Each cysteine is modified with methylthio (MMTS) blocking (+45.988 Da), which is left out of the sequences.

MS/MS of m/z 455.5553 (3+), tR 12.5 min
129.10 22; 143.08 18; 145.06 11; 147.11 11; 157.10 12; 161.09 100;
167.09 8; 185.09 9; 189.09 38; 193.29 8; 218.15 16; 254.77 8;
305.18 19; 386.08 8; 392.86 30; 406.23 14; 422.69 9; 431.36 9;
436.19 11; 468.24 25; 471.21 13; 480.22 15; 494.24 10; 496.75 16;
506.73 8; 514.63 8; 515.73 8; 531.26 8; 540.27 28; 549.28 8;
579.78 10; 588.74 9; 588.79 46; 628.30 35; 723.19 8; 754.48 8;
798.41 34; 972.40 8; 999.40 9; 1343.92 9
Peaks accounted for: y1 +K = 147.11, y2 +A = 218.15, y3 +S = 305.18, y6 +GEH = 628.30, y8 +GI = 798.41, y9++ +H = 468.24, y10++ +G = 496.75, y11++ +S = 540.27, y12++ +P = 588.79, y12+++ = 392.86, b2 +TS = 189.09, y1-H2O = 129.10, y11-H2O++ = 531.26, y12-H2O++ = 579.78, a2 = 161.09, internal SG = 145.06, internal SP-CO = 157.10, internal SP = 185.09, internal PSGHG = 436.19, internal PSGHGI = 549.28
Candidate: TSPSGHGIGEHSAK
Reliability: 99%
Modifications: none; Matched intensity: 72%; Cleavages seen: 9 of 13; Neutral mass: 1363.644 Da

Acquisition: The sample analysed here came from Marchantia polymorpha. enzyme=trypsin. MS/MS on Orbitrap Exploris 480, fragmentation by HCD.